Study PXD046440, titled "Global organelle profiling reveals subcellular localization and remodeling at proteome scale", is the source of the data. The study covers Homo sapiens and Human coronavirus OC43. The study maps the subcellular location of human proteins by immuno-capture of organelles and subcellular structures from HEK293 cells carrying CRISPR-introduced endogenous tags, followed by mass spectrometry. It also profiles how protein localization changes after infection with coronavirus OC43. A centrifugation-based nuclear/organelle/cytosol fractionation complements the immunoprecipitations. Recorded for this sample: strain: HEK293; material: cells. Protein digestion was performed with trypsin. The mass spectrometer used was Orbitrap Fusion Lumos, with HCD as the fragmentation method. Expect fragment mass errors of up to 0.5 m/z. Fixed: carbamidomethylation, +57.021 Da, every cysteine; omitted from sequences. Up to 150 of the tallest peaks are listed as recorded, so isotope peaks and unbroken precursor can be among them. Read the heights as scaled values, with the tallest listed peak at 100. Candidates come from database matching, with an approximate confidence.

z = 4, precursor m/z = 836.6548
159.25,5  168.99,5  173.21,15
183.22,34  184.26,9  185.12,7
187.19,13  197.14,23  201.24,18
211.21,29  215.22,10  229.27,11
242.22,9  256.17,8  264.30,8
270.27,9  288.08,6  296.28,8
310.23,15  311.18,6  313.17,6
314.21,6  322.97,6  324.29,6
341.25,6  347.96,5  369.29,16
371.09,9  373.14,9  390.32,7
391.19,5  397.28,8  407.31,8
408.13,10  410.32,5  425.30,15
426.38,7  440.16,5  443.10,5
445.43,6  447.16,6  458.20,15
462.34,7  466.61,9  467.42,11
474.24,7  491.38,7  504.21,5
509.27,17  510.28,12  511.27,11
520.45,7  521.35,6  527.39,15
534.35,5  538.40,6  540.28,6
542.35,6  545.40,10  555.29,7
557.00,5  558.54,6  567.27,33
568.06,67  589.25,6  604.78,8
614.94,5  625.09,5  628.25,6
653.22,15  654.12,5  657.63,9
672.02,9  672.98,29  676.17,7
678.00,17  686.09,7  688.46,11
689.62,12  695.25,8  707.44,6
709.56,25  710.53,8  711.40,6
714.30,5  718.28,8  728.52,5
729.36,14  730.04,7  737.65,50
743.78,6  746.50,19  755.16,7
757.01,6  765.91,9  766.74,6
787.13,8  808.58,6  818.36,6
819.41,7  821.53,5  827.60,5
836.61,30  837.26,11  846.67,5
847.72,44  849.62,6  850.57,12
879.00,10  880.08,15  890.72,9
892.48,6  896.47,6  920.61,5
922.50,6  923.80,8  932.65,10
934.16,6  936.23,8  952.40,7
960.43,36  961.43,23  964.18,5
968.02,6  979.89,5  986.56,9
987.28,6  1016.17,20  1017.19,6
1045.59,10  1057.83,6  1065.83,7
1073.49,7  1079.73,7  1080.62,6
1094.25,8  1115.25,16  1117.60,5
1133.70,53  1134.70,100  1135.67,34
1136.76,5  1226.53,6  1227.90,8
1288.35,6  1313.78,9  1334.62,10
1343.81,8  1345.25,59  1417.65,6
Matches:
  SISVSALPASDSPTPSFSEGLSDTCIPLHASGR - 0.98
Modifications: only the fixed ones
Formula: C142H227N39O52S
Theoretical neutral mass: 3342.6038 Da
Precursor error: -4.1 ppm
Intensity explained: 19%
Backbone bonds with an ion: 9 of 32
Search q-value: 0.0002
Taxon: Homo sapiens
Observed mass: 3342.590 Da
Matched peaks: 737.65 y7+, 183.22 b2-H2O+, 567.27 y16+++, 1016.17 y19++ or b21++, 201.24 b2+, 678.00 y19+++, 509.27 y5-H2O+, 369.29 b4-H2O+ or y7++, 1115.25 y21++, 527.39 y5+, 173.21 a2+, 850.57 y8+ or y16++, 545.40 b6+, 215.22 y2-NH3+, 270.27 b3-H2O+, 1313.78 y12+ or b14+, 657.63 y12++ or b14++, 1343.81 y26++ or b27-H2O++, 390.32 y4+, 474.24 b5+, 808.58 b9-H2O+